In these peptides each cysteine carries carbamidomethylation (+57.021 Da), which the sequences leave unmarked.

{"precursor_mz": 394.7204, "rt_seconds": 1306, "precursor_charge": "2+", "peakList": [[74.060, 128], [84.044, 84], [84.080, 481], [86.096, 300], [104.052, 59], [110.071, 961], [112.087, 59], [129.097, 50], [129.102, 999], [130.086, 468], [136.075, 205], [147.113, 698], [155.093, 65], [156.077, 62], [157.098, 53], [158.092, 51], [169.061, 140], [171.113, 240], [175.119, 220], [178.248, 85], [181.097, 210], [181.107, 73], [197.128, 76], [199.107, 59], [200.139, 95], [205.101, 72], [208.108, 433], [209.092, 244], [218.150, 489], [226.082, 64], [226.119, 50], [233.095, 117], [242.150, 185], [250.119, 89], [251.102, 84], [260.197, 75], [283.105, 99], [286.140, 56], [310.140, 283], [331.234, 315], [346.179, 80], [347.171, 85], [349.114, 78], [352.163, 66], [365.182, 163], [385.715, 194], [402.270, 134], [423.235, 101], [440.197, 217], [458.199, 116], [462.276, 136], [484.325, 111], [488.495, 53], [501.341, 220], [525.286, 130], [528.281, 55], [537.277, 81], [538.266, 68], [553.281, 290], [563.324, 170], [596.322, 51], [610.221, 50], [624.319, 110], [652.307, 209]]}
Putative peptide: QPTMLAK
Reliability: near certain, 99%
Molecular formula: C34H61N9O10S; Monoisotopic mass: 787.4262 Da; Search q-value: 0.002
Interpreted peaks:
* 74.060 = Imm-T
* 84.044 = Imm-Q-NH3
* 84.080 = Imm-K-NH3
* 86.096 = Imm-L/I
* 104.052 = Imm-M
* 129.102 = y1-H2O
* 130.086 = y1-NH3
* 147.113 = y1
* 200.139 = y2-H2O
* 208.108 = b2-H2O
* 209.092 = b2-NH3
* 218.150 = y2
* 226.119 = b2
* 310.140 = b3-NH3
* 331.234 = y3
* 346.179 = int TML
* 385.715 = precursor-H2O++
* 440.197 = b4-H2O
* 462.276 = y4
* 553.281 = b5-H2O
* 563.324 = y5
* 624.319 = b6-H2O

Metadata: Source species: Prevotella intermedia ATCC 25611 = DSM 20706. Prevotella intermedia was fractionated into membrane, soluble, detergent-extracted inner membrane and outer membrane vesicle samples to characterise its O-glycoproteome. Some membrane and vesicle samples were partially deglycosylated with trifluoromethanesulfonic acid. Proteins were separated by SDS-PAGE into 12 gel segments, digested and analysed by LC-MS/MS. Conditions of this sample: strain: ATCC 25611. Digested with trypsin. The experiment used Orbitrap Fusion Lumos as its mass spectrometer.